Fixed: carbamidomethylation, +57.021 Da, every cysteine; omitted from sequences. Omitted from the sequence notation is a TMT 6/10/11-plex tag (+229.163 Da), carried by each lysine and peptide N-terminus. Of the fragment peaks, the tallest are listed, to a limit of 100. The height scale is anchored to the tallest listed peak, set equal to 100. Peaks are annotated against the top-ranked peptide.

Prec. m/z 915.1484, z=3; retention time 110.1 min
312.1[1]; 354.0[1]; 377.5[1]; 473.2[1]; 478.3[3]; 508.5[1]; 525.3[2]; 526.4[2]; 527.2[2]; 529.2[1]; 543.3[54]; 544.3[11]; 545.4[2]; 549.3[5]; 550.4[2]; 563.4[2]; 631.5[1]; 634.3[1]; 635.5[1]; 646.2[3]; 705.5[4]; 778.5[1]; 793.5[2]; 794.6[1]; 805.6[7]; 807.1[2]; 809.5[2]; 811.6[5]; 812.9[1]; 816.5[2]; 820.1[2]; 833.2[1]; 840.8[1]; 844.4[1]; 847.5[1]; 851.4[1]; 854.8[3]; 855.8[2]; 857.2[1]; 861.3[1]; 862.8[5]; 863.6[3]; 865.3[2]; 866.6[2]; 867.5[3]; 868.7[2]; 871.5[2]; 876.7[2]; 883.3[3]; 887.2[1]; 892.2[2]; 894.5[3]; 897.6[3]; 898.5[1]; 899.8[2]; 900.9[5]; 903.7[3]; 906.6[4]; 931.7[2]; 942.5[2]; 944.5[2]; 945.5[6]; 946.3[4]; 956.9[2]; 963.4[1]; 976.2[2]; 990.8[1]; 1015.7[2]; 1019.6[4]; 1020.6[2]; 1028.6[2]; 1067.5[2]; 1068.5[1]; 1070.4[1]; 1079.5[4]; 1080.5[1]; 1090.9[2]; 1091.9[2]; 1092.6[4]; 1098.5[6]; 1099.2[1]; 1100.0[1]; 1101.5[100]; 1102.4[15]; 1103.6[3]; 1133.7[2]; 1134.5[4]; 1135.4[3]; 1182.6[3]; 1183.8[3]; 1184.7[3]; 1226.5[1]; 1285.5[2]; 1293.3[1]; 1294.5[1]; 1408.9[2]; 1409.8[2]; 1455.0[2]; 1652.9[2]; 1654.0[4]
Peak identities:
m/z 543.3: y5
m/z 805.6: y16++
m/z 1133.7: y22++
m/z 478.3: b2
m/z 549.3: b3
m/z 1019.6: b7
m/z 1134.5: b8
m/z 945.5: b16++
m/z 1101.5: b19++
m/z 1285.5: b23++
m/z 525.3: y5-H2O
m/z 544.3: y5 iso1
m/z 550.4: b3 iso1
m/z 1020.6: b7 iso1
ID: FTAPFPEDRPTATASAPVDPSALR, probability 0.99
Chemical formula: C120[13C]4H192N31[15N]O38
Error: +2.0 ppm
Source protein: Heat shock 70 kDa protein (PAPYR_5840, A0ABQ8UL59)

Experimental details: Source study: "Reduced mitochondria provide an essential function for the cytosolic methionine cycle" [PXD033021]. Sample origin: Paratrimastix pyriformis. Recorded for this sample: material: cells; tmt channels: differential centrifugation subcellular fractions (LOPIT). The protease here was trypsin. Mass spectrometer: Orbitrap Fusion. Fragmentation method: CID. Fragment tolerance: 0.5 m/z.